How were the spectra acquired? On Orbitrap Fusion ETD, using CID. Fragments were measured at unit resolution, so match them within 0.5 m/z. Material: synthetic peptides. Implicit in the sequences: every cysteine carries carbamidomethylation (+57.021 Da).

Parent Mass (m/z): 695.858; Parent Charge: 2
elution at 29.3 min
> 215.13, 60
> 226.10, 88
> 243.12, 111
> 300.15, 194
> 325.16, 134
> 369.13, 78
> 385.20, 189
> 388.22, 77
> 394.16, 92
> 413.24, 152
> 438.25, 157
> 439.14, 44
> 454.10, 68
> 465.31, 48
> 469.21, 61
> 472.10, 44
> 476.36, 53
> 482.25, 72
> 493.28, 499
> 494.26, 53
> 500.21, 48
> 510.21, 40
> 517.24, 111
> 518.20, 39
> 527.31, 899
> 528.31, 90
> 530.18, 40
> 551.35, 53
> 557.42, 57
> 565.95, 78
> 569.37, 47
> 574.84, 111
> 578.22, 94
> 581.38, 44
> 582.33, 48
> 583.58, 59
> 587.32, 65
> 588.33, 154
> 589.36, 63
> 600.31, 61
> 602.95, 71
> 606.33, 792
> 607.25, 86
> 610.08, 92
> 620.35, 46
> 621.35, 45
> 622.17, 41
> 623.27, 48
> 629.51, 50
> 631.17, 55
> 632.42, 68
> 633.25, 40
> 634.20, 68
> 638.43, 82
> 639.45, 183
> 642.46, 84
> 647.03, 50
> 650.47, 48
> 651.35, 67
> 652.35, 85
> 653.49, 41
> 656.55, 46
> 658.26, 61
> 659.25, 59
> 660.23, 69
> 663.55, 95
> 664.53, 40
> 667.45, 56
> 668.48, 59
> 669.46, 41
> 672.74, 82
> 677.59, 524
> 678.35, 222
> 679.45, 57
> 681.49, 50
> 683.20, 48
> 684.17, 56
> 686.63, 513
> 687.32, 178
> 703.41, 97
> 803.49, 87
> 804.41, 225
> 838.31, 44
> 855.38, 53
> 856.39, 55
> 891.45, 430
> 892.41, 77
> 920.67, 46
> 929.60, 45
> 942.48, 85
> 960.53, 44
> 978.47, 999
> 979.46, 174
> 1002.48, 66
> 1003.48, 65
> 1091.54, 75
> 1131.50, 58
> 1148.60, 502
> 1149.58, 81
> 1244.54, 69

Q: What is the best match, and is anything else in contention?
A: IEGLSSTDAEQLK
Est. probability: 99%

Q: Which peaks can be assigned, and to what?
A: y3 at 388.22, y4 at 517.24, y5 at 588.33, y6 at 703.41, y7 at 804.41, y8 at 891.45, y9 at 978.47, y10 at 1091.54, y11 at 1148.60, y11^2 at 574.84, y12^2 at 639.45, b2 at 243.12, b3 at 300.15, b4 at 413.24, b6 at 587.32, b8 at 803.49, b10 at 1003.48, b12 at 1244.54, y9-H2O at 960.53, b2-NH3 at 226.10, b5-H2O at 482.25, b6-H2O at 569.37, b9-H2O at 856.39, a2 at 215.13, a4 at 385.20, parent-H2O^2 at 686.63, y4 isotope at 518.20, y5 isotope at 589.36, y8 isotope at 892.41, y9 isotope at 979.46, y11 isotope at 1149.58